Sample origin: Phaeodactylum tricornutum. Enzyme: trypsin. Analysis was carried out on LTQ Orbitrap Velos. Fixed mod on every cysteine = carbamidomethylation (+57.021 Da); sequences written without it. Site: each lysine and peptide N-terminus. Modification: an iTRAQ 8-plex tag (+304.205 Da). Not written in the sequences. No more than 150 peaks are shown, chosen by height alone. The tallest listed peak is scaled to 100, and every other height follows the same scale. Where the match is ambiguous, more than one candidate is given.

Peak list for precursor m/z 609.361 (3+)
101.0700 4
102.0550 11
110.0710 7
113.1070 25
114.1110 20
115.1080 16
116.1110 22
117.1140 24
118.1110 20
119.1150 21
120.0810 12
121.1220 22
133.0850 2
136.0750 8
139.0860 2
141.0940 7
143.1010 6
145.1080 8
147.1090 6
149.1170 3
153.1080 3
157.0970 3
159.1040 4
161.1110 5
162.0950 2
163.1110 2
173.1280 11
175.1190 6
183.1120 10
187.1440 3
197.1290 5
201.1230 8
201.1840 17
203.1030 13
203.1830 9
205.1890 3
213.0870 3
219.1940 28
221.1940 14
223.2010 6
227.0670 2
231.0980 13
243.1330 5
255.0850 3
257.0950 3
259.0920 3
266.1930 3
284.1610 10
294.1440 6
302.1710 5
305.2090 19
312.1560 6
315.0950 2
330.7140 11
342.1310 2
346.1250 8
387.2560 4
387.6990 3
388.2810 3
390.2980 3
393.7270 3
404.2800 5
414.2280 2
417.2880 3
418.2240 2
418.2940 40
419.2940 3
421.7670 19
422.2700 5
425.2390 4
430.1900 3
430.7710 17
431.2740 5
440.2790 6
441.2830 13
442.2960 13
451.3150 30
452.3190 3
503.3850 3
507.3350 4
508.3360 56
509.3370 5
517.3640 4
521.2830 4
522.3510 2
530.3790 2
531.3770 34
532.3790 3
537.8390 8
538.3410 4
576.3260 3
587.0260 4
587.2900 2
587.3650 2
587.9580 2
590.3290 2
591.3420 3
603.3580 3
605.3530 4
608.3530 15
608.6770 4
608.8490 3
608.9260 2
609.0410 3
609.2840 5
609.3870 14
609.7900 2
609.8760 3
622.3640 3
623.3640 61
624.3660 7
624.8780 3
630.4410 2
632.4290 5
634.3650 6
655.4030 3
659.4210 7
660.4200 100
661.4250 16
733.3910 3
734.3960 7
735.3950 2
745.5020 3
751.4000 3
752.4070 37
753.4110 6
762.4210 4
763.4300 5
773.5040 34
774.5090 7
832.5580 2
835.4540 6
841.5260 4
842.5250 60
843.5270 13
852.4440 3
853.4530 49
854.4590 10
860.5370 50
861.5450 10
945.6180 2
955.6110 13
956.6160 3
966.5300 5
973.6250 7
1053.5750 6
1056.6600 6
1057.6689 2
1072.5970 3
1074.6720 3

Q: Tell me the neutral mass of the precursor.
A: 1825.061 Da, calculated as (m/z − 1.00728) × 3.

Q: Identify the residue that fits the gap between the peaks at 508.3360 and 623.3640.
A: The spacing comes out at 115.0280. That corresponds to aspartate (D), residue mass 115.0269.

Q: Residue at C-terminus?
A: Lysine, symbol K.

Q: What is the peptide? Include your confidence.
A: LLEISITEDGK (99%)

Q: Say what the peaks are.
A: 102.0550: imm(E) | 113.1070: reporter | 114.1110: reporter | 115.1080: reporter | 116.1110: reporter | 117.1140: reporter | 118.1110: reporter | 119.1150: reporter | 121.1220: reporter | 173.1280: int. IS-CO | 183.1120: int. IS-H2O | 201.1230: int. IS | 203.1030: int. TE-CO | 213.0870: int. TE-H2O | 231.0980: int. TE | 243.1330: int. LE | 284.1610: int. SIT-H2O | 302.1710: int. SIT | 305.2090: whole tag | 346.1250: int. TED | 390.2980: a1+ | 418.2240: y5-H2O++ | 418.2940: b1+ | 419.2940: b1+ isotope | 451.3150: y1+ | 452.3190: y1+ isotope | 503.3850: a2+ | 508.3360: y2+ | 509.3370: y2+ isotope | 531.3770: b2+ | 532.3790: b2+ isotope | 603.3580: prec-H2O+++ | 605.3530: y3-H2O+ | 623.3640: y3+ | 624.3660: y3+ isotope | 632.4290: a3+ | 660.4200: b3+ | 661.4250: b3+ isotope | 734.3960: y4-H2O+ | 735.3950: y4-H2O+ isotope | 752.4070: y4+ | 753.4110: y4+ isotope | 773.5040: b4+ | 774.5090: b4+ isotope | 835.4540: y5-H2O+ | 842.5250: b5-H2O+ | 843.5270: b5-H2O+ isotope | 853.4530: y5+ | 854.4590: y5+ isotope | 860.5370: b5+ | 861.5450: b5+ isotope | 945.6180: a6+ | 955.6110: b6-H2O+ | 956.6160: b6-H2O+ isotope | 966.5300: y6+ | 973.6250: b6+ | 1053.5750: y7+ | 1056.6600: b7-H2O+ | 1057.6689: b7-H2O+ isotope | 1074.6720: b7+

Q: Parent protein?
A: Uncharacterized protein (PTTT1_LOCUS4447, A0A8J9WZ33), residues 114 to 124.

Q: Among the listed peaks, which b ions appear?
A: b1, b2, b3, b4, b5, b6 and b7.

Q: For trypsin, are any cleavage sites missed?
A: Missed cleavages: none.